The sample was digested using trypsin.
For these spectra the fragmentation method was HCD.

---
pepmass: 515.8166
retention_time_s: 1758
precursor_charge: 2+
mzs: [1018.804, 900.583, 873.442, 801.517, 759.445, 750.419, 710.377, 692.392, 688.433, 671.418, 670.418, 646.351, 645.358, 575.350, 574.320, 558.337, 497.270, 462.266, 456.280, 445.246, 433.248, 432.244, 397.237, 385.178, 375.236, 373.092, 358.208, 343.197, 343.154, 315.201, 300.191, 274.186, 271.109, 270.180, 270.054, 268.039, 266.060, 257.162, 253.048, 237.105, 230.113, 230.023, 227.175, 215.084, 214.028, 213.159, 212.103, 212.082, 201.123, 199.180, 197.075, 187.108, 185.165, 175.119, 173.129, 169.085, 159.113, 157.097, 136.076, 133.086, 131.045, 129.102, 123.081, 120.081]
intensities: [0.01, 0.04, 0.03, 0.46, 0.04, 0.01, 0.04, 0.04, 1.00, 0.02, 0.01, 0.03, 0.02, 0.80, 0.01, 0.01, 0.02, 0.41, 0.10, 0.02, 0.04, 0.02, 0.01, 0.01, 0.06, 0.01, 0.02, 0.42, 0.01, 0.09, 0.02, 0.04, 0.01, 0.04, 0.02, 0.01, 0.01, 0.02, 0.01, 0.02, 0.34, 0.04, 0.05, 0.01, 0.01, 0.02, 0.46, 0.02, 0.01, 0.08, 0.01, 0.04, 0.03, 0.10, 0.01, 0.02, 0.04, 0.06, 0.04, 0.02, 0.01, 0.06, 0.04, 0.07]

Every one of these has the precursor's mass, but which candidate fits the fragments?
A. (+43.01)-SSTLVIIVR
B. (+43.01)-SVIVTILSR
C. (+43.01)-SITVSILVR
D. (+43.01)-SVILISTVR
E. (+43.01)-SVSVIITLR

D, that is, (+43.01)-SVILISTVR.

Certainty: very high, 99%
Annotated peaks: y1 (175.12); y2 (274.19); y3 (375.24); y4 (462.27); y5 (575.35); y6 (688.43); y7 (801.52); y8 (900.58); b1 (131.05); b2 (230.11); b3 (343.20); b4 (456.28); y2-NH3 (257.16); y3-NH3 (358.21); y6-H2O (670.42); b2-H2O (212.10); a3 (315.20); IS-CO internal (173.13); VI-CO internal (185.17); IL-CO internal (199.18); IS internal (201.12); VI internal (213.16); IL internal (227.18)